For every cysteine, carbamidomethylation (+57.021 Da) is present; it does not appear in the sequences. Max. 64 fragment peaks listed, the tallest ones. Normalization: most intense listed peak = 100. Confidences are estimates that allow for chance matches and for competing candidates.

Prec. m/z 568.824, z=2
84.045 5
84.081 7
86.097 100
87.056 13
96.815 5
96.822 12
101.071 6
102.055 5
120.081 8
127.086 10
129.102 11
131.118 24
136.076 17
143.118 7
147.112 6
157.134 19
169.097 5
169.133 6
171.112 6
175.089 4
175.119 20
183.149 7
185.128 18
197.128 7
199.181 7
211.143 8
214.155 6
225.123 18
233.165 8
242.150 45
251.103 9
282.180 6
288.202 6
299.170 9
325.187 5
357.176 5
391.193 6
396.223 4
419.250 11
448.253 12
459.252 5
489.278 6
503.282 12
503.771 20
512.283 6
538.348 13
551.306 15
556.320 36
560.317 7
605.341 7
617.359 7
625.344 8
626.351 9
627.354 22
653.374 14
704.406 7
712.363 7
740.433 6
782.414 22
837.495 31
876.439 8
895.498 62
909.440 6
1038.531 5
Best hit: LQLEDHLLR
Estimated confidence: confident, 99%
Modifications: none; Molecular formula: C50H85N15O15; Theoretical neutral mass: 1135.6350 Da; Intensity explained: 45%; Observed mass: 1135.633 Da; Stretches of unproven order: H6-L7
Fragment ions:
immonium E-H2O	84.045
immonium L/I	86.097
immonium Q	101.071
immonium E	102.055
y1	175.119
a2	214.155
b2-NH3	225.123
b2	242.150
y2	288.202
y7(2+)	448.253
y8-H2O(2+)	503.282
y8-NH3(2+)	503.771
y8(2+)	512.283
y4	538.348
y5	653.374
y6	782.414
y7	895.498

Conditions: Proteins were proteolysed with trypsin. Fragmentation was carried out by HCD, with Q Exactive as the instrument.